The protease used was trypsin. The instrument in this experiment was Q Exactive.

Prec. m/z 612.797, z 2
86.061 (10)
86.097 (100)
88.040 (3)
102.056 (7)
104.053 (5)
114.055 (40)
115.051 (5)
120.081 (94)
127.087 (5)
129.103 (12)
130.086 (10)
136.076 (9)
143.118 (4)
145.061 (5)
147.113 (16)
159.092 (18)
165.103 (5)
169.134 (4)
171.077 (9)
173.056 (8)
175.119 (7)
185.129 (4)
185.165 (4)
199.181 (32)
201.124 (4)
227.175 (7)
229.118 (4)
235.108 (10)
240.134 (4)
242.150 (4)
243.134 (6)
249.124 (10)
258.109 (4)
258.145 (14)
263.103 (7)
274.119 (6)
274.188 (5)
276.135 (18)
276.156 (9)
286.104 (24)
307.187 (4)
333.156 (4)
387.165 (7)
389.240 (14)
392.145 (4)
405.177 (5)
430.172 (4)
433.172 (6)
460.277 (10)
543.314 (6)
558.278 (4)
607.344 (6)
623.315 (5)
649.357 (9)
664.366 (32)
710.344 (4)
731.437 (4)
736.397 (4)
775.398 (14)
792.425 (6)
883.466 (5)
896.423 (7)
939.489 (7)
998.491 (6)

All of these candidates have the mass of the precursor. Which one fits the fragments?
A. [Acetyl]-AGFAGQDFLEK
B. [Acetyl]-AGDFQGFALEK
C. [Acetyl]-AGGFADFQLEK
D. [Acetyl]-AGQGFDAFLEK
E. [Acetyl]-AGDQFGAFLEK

(B)

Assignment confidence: very high
Annotated peaks:
147.11	y1
276.16	y2
389.24	y3
460.28	y4
607.34	y5
664.37	y6
792.43	y7
939.49	y8
114.06	b1
171.08	b2
286.10	b3
433.17	b4
129.10	y1-H2O
130.09	y1-NH3
258.15	y2-H2O
775.40	y7-NH3
86.06	a1
258.11	a3
405.18	a4
145.06	int GD-CO
173.06	int GD
185.13	int AL
235.11	int DF-CO
243.13	int LE
263.10	int DF
276.14	int FQ
333.16	int FQG
86.10	immonium L/I
88.04	immonium D
102.06	immonium E
120.08	immonium F